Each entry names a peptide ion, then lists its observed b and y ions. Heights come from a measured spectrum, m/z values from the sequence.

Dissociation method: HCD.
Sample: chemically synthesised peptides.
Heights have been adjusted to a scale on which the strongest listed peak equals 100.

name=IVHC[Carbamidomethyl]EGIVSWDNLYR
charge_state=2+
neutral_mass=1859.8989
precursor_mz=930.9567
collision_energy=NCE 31
           mz  Relative (%)           ion
=========================================
      175.119            10            y1
      213.160             2            b2
      338.182             6            y2
      350.219            58            b3
      451.266             3            y3
      510.249            11            b4
      565.309            35            y4
      639.292            13            b5
      680.336             9            y5
      696.313            23            b6
      756.351             2         y12^2
      809.397            17            b7
      824.880           100         y13^2
      866.416            10            y6
      874.415             9         y14^2
      908.466             8            b8
      953.448            45            y7
      995.498             1            b9
     1052.516            44            y8
     1165.600             9            y9
     1222.621            44           y10
     1296.604             2           b11
     1351.664            38           y11
     1511.695            58           y12
     1648.754             8           y13
     1686.794             1           b14

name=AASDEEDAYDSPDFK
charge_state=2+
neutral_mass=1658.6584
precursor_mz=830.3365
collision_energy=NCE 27
           mz  Relative (%)           ion
=========================================
      143.081            42            b2
      147.113            28            y1
      230.114            24            b3
      294.181            42            y2
      474.183            28            b5
      506.261            75            y4
      593.293            59            y5
      603.226            12            b6
      708.320            85            y6
      718.253            17            b7
      871.383            79            y7
      942.420            66            y8
     1057.447           100            y9
     1186.490            63           y10
     1315.532            33           y11
     1430.559            22           y12
     1517.591            21           y13

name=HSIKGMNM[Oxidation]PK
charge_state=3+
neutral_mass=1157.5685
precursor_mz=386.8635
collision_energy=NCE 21
           mz  Relative (%)           ion
=========================================
      147.113            31            y1
      225.098            21            b2
      244.166            45            y2
      262.153             2          b5^2
      318.646             3          y5^2
      338.182            11            b3
      347.157             3          y6^2
      384.695             7          b7^2
      411.204            26          y7^2
      458.212            54          b8^2
      466.277             3            b4
      467.746            19          y8^2
      506.739            35          b9^2
      511.262           100          y9^2
      693.306            15            y6
      821.401             7            y7
      915.418             3            b8